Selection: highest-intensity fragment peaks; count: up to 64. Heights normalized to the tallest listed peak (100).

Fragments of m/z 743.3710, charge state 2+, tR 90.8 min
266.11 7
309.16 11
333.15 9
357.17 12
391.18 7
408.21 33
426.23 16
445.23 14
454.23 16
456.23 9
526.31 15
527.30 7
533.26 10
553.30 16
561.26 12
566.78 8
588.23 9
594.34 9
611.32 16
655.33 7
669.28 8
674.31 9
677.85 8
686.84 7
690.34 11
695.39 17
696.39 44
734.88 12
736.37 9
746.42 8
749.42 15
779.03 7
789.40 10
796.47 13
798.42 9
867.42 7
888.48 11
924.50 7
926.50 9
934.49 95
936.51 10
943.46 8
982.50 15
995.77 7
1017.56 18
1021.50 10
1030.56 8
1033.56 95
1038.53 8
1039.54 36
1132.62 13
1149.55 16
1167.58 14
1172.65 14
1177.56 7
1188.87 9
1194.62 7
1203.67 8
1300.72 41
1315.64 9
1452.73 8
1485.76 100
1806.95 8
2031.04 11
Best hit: LGFEGGQ[Deamidated]TPFYIR
Confidence: 80%
Neutral mass: 1484.727 Da
Fragment matches:
266.11 7 unknown
309.16 11 unknown
333.15 9 unknown
357.17 12 unknown
391.18 7 unknown
408.21 33 unknown
426.23 16 unknown
445.23 14 unknown
454.23 16 y(7)-H2O^2
456.23 9 unknown
526.31 15 unknown
527.30 7 unknown
533.26 10 unknown
553.30 16 unknown
561.26 12 b(6)
566.78 8 unknown
588.23 9 unknown
594.34 9 unknown
611.32 16 unknown
655.33 7 unknown
669.28 8 unknown
674.31 9 unknown
677.85 8 unknown
686.84 7 y(12)^2
690.34 11 unknown
695.39 17 y(5)
696.39 44 unknown
734.88 12 unknown
736.37 9 unknown
746.42 8 unknown
749.42 15 unknown
779.03 7 unknown
789.40 10 unknown
796.47 13 unknown
798.42 9 unknown
867.42 7 unknown
888.48 11 unknown
924.50 7 unknown
926.50 9 unknown
934.49 95 unknown
936.51 10 unknown
943.46 8 unknown
982.50 15 y(8)
995.77 7 unknown
1017.56 18 unknown
1021.50 10 y(9)-H2O
1030.56 8 unknown
1033.56 95 unknown
1038.53 8 unknown
1039.54 36 y(9)
1132.62 13 unknown
1149.55 16 unknown
1167.58 14 unknown
1172.65 14 unknown
1177.56 7 unknown
1188.87 9 unknown
1194.62 7 unknown
1203.67 8 unknown
1300.72 41 unknown
1315.64 9 y(11)
1452.73 8 unknown
1485.76 100 parent
1806.95 8 unknown
2031.04 11 unknown

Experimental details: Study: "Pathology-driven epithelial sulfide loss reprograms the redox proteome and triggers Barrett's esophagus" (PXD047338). The analysed material came from Homo sapiens. The sample: material: esophageal biopsy. The protein sample was treated with trypsin for digestion. Analysis was carried out on timsTOF Pro 2.